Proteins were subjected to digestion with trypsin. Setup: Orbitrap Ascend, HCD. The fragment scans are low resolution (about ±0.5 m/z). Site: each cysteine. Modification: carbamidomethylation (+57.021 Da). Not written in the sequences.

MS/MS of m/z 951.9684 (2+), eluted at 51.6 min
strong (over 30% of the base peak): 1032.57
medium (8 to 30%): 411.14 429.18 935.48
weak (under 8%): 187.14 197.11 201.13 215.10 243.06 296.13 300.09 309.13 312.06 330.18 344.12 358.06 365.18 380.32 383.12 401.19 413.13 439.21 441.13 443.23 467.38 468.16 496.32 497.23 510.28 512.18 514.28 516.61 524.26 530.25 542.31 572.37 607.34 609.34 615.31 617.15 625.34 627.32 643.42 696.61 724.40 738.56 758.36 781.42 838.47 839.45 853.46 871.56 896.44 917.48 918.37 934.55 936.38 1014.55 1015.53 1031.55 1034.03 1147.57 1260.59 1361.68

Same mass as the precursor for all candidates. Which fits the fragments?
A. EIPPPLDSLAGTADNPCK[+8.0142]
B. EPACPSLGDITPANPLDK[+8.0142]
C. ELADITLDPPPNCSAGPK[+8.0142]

Choice C (ELADITLDPPPNCSAGPK[+8.0142]).

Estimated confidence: 0.99
Ions assigned: 1032.57 y10; 935.48 y9; 429.18 b4; 411.14 b4-H2O; 838.47 y8; 1147.57 y11; 542.31 b5; 625.34 b6-H2O; 643.42 b6; 514.28 a5; 1361.68 y13; 215.10 a2; 1014.55 y10-H2O; 627.32 y6; 1260.59 y12; 243.06 b2; 871.56 b8; 296.13 b3-H2O; 936.38 y9 isotope; 839.45 y8 isotope